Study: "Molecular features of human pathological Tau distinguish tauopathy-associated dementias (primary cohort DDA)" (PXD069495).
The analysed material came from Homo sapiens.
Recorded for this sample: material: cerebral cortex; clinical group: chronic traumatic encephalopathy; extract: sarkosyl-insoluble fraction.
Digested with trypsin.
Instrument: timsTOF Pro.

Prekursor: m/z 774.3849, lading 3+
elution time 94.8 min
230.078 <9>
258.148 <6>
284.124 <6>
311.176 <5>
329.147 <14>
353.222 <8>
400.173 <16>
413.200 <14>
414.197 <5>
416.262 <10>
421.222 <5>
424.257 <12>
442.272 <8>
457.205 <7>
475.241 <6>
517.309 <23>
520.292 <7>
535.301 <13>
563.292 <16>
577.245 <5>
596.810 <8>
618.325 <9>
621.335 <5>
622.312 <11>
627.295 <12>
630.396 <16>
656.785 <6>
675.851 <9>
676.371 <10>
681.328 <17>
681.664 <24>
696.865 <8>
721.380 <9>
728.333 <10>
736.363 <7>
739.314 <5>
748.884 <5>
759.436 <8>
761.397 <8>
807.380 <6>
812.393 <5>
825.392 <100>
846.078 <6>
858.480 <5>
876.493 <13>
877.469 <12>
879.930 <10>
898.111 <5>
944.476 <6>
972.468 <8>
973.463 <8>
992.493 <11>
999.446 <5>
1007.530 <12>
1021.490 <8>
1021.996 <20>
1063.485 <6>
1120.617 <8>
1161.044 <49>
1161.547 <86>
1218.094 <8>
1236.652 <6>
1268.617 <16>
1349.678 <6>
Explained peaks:
627.30: y5
728.33: y6
825.39: y7
413.20: y7(2+)
972.47: y8
353.22: b4
676.37: b7
876.49: b9
1007.53: b10
1120.62: b11
618.33: b12(2+)
1349.68: b13
748.88: b14(2+)
563.29: y5-CH4SO
761.40: y7-CH4SO
807.38: y7-H2O
858.48: b9-H2O
421.22: internal PSHV
621.34: internal PSHVVT
973.46: y8 iso1
Suggested sequence: AALPSHVVTMLDNFPTNLHPM[+15.9949] - 0.95
Modified residues: oxidation on M21
Calculated monoisotopic mass: 2320.1344 Da
Precursor error: -0.7 ppm
Explained intensity: 33%
Backbone bonds with an ion: 10 of 20
Organism: Homo sapiens
Cleavage: one end was not made by the enzyme